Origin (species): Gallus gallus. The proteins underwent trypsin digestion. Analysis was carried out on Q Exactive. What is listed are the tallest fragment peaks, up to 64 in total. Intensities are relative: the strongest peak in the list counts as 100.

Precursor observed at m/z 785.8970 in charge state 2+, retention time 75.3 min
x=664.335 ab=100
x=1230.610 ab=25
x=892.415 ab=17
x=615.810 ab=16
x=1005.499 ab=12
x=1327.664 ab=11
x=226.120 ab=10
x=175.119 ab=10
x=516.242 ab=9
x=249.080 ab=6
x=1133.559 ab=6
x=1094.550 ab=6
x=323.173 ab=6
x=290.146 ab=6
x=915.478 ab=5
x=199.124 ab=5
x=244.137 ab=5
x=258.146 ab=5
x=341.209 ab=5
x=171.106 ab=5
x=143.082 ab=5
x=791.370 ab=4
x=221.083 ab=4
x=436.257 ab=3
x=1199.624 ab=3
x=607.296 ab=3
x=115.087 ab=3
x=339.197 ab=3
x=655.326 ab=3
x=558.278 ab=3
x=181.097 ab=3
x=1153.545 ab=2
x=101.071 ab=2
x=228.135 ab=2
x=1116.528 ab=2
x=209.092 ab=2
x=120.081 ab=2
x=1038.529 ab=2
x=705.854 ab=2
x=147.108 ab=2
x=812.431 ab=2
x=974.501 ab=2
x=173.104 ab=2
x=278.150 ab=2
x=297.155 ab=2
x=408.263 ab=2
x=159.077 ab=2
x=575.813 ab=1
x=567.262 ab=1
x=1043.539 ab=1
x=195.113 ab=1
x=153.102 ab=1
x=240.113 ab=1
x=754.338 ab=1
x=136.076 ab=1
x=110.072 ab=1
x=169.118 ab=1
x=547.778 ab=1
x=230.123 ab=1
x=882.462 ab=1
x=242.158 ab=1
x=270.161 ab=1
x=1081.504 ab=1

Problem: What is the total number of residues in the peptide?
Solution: Residue count: 14.

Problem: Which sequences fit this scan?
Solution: AATPPQITQFPEDR (confident)

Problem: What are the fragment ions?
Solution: y1 (175.119) | y2 (290.146) | y4 (516.242) | y6 (791.370) | y7 (892.415) | y8 (1005.499) | y9 (1133.559) | y10 (1230.610) | y10(2+) (615.810) | y11 (1327.664) | y11(2+) (664.335) | b2 (143.082) | y9-NH3 (1116.528) | y9-H2O(2+) (558.278) | y10-NH3(2+) (607.296) | y11-H2O(2+) (655.326) | y12-H2O(2+) (705.854) | b3-H2O (226.120) | b4-H2O (323.173) | b10-NH3 (1038.529) | a2 (115.087) | internal PP (195.113) | internal PPQI (436.257) | Q immonium (101.071) | F immonium (120.081)

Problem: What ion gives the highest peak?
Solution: The annotation at m/z 664.335 is y11(2+), which stands for the last 11 residues (PPQITQFPEDR), charge 2+.